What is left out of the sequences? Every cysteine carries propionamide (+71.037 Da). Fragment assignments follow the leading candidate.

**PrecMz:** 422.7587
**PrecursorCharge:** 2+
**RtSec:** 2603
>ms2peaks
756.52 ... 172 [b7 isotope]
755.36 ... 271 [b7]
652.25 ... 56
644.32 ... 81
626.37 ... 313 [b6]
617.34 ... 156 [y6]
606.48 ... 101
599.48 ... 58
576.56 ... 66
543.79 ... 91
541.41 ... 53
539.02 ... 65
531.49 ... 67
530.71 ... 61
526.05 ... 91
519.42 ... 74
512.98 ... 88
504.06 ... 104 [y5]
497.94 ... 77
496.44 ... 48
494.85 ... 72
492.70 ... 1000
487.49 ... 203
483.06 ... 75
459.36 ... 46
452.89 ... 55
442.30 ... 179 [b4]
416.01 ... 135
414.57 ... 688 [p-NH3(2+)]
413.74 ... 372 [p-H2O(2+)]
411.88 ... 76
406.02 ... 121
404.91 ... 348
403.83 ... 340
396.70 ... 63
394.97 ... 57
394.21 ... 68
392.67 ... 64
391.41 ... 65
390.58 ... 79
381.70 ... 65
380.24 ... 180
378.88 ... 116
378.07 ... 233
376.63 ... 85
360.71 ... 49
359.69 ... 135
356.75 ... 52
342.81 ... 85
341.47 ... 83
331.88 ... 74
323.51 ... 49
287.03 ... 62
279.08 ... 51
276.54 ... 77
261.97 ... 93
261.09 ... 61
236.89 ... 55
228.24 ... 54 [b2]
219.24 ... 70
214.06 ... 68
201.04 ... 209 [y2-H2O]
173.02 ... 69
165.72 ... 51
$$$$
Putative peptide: VKITAIEA
Est. probability: 0.99
Mods: none
Formula: C38H69N9O12
Monoisotopic mass: 843.5066 Da
Precursor mass error: -4.4 ppm
Protein: Large ribosomal subunit protein bL21 (rplU, A0A4P9C3V0)
Taxon: Eubacterium maltosivorans
Observed mass: 843.503 Da

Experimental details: Species: Eubacterium maltosivorans. Recorded for this sample: material: cells; time: late exponential phase. The digestion used trypsin. Precursors were fragmented using CID; instrument: LTQ Orbitrap. MS2 resolution: low (0.5 m/z tolerance).